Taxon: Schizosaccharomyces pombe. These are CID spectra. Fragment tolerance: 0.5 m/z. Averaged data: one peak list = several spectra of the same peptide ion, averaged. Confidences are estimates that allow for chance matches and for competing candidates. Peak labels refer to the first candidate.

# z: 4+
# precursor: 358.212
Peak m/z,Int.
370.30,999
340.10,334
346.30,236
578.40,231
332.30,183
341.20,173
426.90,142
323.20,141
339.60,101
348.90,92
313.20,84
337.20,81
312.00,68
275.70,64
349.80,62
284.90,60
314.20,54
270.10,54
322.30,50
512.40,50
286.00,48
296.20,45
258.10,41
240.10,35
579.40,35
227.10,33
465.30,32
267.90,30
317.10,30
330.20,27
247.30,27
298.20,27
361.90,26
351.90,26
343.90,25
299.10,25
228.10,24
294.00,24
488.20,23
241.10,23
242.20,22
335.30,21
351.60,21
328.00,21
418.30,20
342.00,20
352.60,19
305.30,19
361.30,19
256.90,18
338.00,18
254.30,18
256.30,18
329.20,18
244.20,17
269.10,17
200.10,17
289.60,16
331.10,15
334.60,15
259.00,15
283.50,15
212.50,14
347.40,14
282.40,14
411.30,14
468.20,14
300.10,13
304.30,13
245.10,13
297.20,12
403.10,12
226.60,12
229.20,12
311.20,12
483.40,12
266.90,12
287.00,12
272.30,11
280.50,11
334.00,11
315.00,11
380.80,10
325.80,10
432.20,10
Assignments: 313.20 = y(5)++, 322.30 = a(3), 332.30 = b(3)-H2O, 337.20 = b(6)-H2O++, 346.30 = b(6)++, 370.30 = y(6)++, 426.90 = y(7)++, 465.30 = b(4), 512.40 = y(4), 578.40 = b(5), 579.40 = b(5) isotope
Likeliest peptide: VHLDLLNLTHVR
Certainty: confident, 98%
Close rivals: none
Modified residues: none | Chemical formula: C64H108N20O17 | Share of listed intensity explained: 47% | From protein: Protein sts5 (sts5, O74454) | Position in protein: 1008-1019